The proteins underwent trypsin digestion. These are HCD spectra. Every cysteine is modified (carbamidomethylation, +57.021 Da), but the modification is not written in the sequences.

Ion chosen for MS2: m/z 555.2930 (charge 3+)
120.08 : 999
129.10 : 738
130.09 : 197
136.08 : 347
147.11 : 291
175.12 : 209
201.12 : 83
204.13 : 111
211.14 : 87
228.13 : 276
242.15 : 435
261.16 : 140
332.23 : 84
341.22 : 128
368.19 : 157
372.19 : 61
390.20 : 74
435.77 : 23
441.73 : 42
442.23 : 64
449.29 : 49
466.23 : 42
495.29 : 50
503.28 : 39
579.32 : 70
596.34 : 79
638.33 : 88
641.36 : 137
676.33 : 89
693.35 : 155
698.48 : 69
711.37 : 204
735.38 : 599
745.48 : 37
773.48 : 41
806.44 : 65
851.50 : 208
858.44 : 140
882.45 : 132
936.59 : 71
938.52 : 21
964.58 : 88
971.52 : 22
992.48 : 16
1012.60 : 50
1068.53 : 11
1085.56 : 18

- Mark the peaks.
  147.11 → y1
204.13 → y2
332.23 → y3
495.29 → y4
596.34 → y5
711.37 → y6
858.44 → y7
971.52 → y8
1085.56 → y9
466.23 → b4
579.32 → b5
693.35 → b6
806.44 → b7
1068.53 → b9
129.10 → y1-18
130.09 → y1-17
676.33 → b6-17
201.12 → int(SL)
228.13 → int(LN)
341.22 → int(LNL)
120.08 → imm. F
136.08 → imm. Y

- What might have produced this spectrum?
  KYSSLNLFDTYKGK (confidence 0.99)

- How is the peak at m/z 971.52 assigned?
  The ion y8 accounts for m/z 971.52: the last 8 residues (LFDTYKGK), charge 1+.

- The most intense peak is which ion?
  At m/z 120.08 the ion is imm. F, which denotes the immonium ion of phenylalanine.